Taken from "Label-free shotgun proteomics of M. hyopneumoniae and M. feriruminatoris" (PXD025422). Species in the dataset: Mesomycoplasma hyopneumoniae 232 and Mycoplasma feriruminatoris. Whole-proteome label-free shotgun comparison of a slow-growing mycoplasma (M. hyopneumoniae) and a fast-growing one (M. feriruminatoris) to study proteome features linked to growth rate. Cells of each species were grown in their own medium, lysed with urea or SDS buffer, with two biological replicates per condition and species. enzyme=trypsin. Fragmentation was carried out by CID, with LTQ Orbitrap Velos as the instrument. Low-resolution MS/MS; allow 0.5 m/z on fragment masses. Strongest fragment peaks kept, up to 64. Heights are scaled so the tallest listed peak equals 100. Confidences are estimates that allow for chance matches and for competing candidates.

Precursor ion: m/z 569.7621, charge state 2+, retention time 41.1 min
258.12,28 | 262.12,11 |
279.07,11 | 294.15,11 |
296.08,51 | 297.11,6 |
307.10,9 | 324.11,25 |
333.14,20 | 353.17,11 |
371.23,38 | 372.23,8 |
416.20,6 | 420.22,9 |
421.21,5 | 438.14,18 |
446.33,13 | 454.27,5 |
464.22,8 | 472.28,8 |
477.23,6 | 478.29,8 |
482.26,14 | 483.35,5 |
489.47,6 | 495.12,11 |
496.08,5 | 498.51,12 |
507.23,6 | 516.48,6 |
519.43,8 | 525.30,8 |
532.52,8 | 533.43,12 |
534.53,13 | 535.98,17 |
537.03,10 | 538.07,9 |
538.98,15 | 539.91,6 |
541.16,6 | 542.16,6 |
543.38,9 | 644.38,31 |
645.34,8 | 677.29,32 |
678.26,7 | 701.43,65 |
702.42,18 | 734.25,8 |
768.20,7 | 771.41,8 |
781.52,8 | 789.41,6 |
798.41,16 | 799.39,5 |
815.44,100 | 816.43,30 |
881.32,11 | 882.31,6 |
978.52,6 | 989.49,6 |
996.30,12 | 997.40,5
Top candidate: C[+57.0215]YNGPTLADK - firm
Formula: C48H75N13O17S
Theoretical neutral mass: 1137.5125 Da
Mass error: -2.5 ppm
Explained intensity: 50%
Cleavages seen: 7 of 9
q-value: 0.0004
Peptide ends: one end was not made by the enzyme
Annotated peaks:
258.12,28 n/a | 262.12,11 y2 |
279.07,11 n/a | 294.15,11 n/a |
296.08,51 a2 | 297.11,6 n/a |
307.10,9 n/a | 324.11,25 b2 |
333.14,20 y3 | 353.17,11 n/a |
371.23,38 n/a | 372.23,8 n/a |
416.20,6 n/a | 420.22,9 b3-H2O |
421.21,5 n/a | 438.14,18 b3 |
446.33,13 y4 | 454.27,5 n/a |
464.22,8 n/a | 472.28,8 n/a |
477.23,6 b4-H2O | 478.29,8 n/a |
482.26,14 n/a | 483.35,5 n/a |
489.47,6 n/a | 495.12,11 b4 |
496.08,5 n/a | 498.51,12 n/a |
507.23,6 n/a | 516.48,6 n/a |
519.43,8 n/a | 525.30,8 n/a |
532.52,8 n/a | 533.43,12 n/a |
534.53,13 n/a | 535.98,17 n/a |
537.03,10 n/a | 538.07,9 n/a |
538.98,15 n/a | 539.91,6 n/a |
541.16,6 n/a | 542.16,6 n/a |
543.38,9 n/a | 644.38,31 y6 |
645.34,8 y6 iso1 | 677.29,32 n/a |
678.26,7 n/a | 701.43,65 y7 |
702.42,18 y7 iso1 | 734.25,8 n/a |
768.20,7 n/a | 771.41,8 n/a |
781.52,8 n/a | 789.41,6 b7-NH3 |
798.41,16 y8-NH3 | 799.39,5 y8-NH3 iso1 |
815.44,100 y8 | 816.43,30 y8 iso1 |
881.32,11 n/a | 882.31,6 n/a |
978.52,6 y9 | 989.49,6 n/a |
996.30,12 n/a | 997.40,5 n/a